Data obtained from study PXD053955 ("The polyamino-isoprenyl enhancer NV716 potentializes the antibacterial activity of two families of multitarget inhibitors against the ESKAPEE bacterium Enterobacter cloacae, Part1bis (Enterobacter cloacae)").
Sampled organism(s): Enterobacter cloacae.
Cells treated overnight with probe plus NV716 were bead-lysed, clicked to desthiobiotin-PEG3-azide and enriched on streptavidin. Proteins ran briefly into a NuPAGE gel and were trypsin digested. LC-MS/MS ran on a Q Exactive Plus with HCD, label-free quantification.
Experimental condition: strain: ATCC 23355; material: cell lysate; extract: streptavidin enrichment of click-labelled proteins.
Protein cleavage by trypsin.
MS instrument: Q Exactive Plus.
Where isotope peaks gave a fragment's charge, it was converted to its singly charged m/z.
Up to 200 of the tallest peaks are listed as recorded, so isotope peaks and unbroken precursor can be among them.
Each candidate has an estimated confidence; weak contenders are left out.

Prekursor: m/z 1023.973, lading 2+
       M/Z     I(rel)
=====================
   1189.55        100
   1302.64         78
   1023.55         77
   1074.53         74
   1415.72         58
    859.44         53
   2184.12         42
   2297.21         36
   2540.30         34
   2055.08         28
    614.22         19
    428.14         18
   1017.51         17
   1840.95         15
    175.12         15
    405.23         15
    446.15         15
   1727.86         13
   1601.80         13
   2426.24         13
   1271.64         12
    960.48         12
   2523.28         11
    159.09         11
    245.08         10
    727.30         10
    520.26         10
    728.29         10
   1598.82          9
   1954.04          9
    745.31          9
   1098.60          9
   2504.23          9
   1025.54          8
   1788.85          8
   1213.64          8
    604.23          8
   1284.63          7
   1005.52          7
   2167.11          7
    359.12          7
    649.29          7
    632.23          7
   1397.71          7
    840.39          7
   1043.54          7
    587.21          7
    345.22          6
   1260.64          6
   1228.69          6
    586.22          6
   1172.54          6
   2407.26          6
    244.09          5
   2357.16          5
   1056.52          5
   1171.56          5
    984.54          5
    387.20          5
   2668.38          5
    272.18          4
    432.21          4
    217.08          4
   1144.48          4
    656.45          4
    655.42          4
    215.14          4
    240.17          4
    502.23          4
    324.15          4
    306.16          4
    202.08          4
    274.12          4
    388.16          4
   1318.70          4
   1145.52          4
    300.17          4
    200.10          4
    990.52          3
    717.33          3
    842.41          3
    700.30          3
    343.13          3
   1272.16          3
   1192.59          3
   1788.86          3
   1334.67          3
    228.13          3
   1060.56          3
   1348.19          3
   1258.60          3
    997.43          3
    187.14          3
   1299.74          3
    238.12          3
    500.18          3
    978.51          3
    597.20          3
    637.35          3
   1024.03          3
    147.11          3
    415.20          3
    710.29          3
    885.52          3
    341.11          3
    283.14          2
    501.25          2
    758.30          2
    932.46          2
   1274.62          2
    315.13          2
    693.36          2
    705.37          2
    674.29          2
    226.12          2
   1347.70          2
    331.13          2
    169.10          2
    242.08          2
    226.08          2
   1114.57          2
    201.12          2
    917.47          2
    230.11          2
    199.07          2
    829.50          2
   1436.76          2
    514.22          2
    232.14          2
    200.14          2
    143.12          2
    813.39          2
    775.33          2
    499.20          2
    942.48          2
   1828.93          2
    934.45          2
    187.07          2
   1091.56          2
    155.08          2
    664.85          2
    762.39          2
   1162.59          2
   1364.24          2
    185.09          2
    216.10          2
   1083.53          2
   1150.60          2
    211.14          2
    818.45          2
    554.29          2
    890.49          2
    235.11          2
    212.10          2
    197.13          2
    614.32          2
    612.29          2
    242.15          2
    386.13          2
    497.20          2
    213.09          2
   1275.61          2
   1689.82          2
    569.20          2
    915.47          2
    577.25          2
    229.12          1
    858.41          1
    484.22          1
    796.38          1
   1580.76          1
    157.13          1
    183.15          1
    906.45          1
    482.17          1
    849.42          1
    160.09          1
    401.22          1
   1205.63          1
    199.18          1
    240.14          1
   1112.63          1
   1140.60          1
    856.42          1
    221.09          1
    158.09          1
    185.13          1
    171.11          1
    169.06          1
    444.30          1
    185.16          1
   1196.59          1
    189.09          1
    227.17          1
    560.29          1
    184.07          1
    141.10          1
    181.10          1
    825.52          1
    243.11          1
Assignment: DENSWLIDGGTPIEDVMR
Confidence: 0.99
Could also be: n/a
Modifications: none
Theoretical neutral mass: 2045.9364 Da
Share of listed intensity explained: 50%
Bond coverage: 16 of 17
Measured neutral mass: 2045.931 Da
Identified fragments: 158.09 (y1-NH3) | 159.09 (imm W) | 160.09 (imm W M+1) | 175.12 (y1) | 183.15 (int PI-CO) | 184.07 (int NS-H2O) | 199.18 (int LI-CO) | 201.12 (int ID-CO) | 202.08 (int NS) | 211.14 (int PI) | 216.10 (int GGT) | 217.08 (a2) | 226.08 (int EN-H2O) | 227.17 (int LI) | 229.12 (int ID) | 244.09 (int EN) | 245.08 (b2) | 272.18 (int WL-CO) | 274.12 (int SW) | 300.17 (int WL) | 306.16 (y2) | 331.13 (a3) | 341.11 (b3-H2O) | 359.12 (b3) | 387.20 (int SWL) | 388.16 (int NSW) | 405.23 (y3) | 428.14 (b4-H2O) | 446.15 (b4) | 501.25 (int NSWL) | 520.26 (y4) | 604.23 (a5) | 614.22 (b5-H2O) | 632.23 (b5) | 649.29 (y5) | 727.30 (b6-H2O) | 728.29 (b6-NH3) | 745.31 (b6) | 762.39 (y6) | 840.39 (b7-H2O) | 842.41 (y7-NH3) | 858.41 (b7) | 859.44 (y7) | 942.48 (y8-H2O) | 960.48 (y8) | 1017.51 (y9) | 1056.52 (y10-H2O) | 1074.53 (y10) | 1189.55 (y11) | 1284.63 (y12-H2O) | 1302.64 (y12) | 1397.71 (y13-H2O) | 1415.72 (y13) | 1601.80 (y14)